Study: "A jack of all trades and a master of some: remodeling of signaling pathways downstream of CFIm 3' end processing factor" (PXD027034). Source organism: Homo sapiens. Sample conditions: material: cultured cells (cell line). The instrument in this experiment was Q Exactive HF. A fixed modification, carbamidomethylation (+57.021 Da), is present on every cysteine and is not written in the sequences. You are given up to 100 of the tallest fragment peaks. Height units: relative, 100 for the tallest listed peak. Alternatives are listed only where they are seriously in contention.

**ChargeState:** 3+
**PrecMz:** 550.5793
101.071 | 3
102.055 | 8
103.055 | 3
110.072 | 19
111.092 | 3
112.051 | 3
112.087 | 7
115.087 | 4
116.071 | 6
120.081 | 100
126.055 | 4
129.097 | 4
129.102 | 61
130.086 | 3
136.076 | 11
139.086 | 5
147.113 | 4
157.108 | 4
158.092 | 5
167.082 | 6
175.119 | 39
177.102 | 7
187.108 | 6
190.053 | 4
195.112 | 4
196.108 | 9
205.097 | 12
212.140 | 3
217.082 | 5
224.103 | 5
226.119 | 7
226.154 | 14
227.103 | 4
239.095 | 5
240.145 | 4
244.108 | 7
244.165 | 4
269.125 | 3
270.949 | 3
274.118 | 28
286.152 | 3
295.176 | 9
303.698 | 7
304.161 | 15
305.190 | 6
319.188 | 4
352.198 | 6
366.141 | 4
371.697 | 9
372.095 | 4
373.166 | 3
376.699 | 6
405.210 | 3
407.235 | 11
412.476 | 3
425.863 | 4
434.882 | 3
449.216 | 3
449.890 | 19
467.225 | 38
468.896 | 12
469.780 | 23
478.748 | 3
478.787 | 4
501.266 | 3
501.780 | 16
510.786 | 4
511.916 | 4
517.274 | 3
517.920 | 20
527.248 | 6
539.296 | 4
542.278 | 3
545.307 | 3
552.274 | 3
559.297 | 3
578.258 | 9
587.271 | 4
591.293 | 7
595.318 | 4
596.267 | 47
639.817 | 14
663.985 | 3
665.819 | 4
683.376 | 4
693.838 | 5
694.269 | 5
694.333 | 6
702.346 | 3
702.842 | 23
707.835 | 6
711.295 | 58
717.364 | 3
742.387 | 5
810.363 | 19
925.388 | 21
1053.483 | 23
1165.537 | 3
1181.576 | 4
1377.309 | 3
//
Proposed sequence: FGS(ph)PKKDVDEYER [99%]
Formula: C69H105N18O27P; Monoisotopic mass: 1648.7134 Da; Precursor error: +1.6 ppm; Intensity explained: 58%; Cleavages seen: 11 of 12; Source protein: Msx2-interacting protein (SPEN, Q96T58); Position in protein: 1192-1204; Species: Homo sapiens; Observed mass: 1648.716 Da; Order taken from the database: F1-G2
Fragment matches: 102.06 immonium E, 112.09 immonium R-NH3, 120.08 immonium F, 136.08 immonium Y, 157.11 y1-H2O, 158.09 y1-NH3, 175.12 y1, 177.10 a2, 205.10 b2, 226.15 int PK, 274.12 b3-H3PO4, 286.15 y2-H2O, 304.16 y2, 371.70 b7-H3PO4(2+), 372.10 b3, 449.22 y3-H2O, 467.23 y3, 478.75 b9-H3PO4(2+), 517.92 prec-H3PO4(3+), 527.25 y8(2+), 578.26 y4-H2O, 591.29 y9(2+), 596.27 y4, 639.82 y10(2+), 683.38 int PKKDVD, 694.27 y5-NH3, 702.84 y12-H3PO4(2+), 711.30 y5, 742.39 b7-H3PO4, 810.36 y6, 925.39 y7, 1053.48 y8, 1181.58 y9